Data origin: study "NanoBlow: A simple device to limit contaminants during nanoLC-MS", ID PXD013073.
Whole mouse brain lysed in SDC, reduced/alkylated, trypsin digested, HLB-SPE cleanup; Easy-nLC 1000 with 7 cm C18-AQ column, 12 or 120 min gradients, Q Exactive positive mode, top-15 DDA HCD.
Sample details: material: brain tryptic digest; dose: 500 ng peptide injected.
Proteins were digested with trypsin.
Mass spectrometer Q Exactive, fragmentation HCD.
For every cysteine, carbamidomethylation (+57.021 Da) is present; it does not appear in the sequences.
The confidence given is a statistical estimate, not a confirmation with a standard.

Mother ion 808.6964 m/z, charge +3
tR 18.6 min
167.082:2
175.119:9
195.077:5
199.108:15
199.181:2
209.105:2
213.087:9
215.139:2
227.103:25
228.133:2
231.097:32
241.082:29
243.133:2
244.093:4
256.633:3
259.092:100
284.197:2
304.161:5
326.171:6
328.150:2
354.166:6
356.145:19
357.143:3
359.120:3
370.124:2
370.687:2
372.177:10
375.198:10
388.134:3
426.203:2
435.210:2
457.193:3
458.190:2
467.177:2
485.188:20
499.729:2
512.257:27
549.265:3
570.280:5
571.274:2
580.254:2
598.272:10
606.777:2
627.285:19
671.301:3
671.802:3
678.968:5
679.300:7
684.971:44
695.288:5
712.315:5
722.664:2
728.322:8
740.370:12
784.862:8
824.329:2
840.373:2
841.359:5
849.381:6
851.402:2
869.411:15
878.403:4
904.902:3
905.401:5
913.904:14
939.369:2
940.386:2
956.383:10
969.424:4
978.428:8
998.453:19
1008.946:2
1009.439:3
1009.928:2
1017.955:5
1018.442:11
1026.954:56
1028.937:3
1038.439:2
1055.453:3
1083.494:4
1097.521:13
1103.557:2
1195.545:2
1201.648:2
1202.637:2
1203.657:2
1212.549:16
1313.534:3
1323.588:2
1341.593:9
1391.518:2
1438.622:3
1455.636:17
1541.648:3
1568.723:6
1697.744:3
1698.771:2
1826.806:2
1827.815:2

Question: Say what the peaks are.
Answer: 175.119 y1, 199.108 PE-CO internal, 209.105 HA internal, 215.139 EI-CO internal, 227.103 PE internal, 228.133 LN internal, 231.097 a2, 241.082 b2-H2O, 243.133 EI internal, 244.093 NE internal, 256.633 y4(2+), 259.092 b2, 304.161 y2, 354.166 b3-H2O, 356.145 PEE internal, 359.120 NED internal, 370.124 EEE-H2O internal, 370.687 y6(2+), 372.177 b3, 375.198 y3, 388.134 EEE internal, 426.203 y7-H2O(2+), 435.210 y7(2+), 458.190 NEDV internal, 485.188 PEEE internal, 499.729 y8(2+), 512.257 y4, 549.265 y9(2+), 570.280 a5, 598.272 b5, 606.777 y10(2+), 627.285 y5, 671.301 y11(2+), 671.802 y11(2+) iso1, 684.971 y17(3+), 712.315 PEEELN internal, 722.664 y18(3+), 728.322 y12(2+), 740.370 y6, 784.862 y13(2+), 840.373 y14-H2O(2+), 849.381 y14(2+), 851.402 y7-H2O, 869.411 y7, 904.902 y15-H2O(2+), 905.401 y15-NH3(2+), 913.904 y15(2+), 978.428 y16(2+), 998.453 y8, 1017.955 y17-H2O(2+), 1018.442 y17-NH3(2+), 1026.954 y17(2+), 1083.494 b9, 1097.521 y9, 1323.588 y11-H2O, 1341.593 y11, 1455.636 y12, 1568.723 y13, 1826.806 y15, 1827.815 y15 iso1

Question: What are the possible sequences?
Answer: EEIPEEELNEDVEEIDHAER
Certainty: 99%